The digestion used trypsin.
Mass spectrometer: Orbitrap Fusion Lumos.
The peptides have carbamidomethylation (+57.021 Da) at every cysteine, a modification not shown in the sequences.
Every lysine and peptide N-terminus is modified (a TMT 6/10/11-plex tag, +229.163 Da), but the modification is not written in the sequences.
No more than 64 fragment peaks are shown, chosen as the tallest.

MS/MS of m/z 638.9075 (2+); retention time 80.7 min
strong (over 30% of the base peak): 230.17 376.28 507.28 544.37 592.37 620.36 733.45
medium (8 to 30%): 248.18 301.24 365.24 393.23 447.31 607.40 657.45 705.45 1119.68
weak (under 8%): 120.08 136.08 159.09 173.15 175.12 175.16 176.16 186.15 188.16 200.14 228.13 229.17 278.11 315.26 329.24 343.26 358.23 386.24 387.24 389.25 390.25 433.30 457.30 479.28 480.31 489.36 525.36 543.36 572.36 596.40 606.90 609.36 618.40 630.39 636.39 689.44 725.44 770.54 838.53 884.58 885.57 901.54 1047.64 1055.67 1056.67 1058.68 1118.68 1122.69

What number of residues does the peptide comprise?
It contains 7 residues.

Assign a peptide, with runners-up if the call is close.
YNLLPAK
Probability: 99%

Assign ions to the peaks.
136.08 = Imm-Y, 200.14 = internal NL-28, 228.13 = internal NL, 230.17 = intact tag, 365.24 = a1, 376.28 = y1, 393.23 = b1, 447.31 = y2, 479.28 = a2, 507.28 = b2, 544.37 = y3, 592.37 = a3, 620.36 = b3, 630.39 = precursor-17^2, 657.45 = y4, 705.45 = a4, 733.45 = b4, 770.54 = y5, 884.58 = y6, 901.54 = b6

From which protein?
2-hydroxyacylsphingosine 1-beta-galactosyltransferase (Ugt8, Q64676), residues 222 to 228.

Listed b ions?
b1, b2, b3, b4 and b6.

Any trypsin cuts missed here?
None present.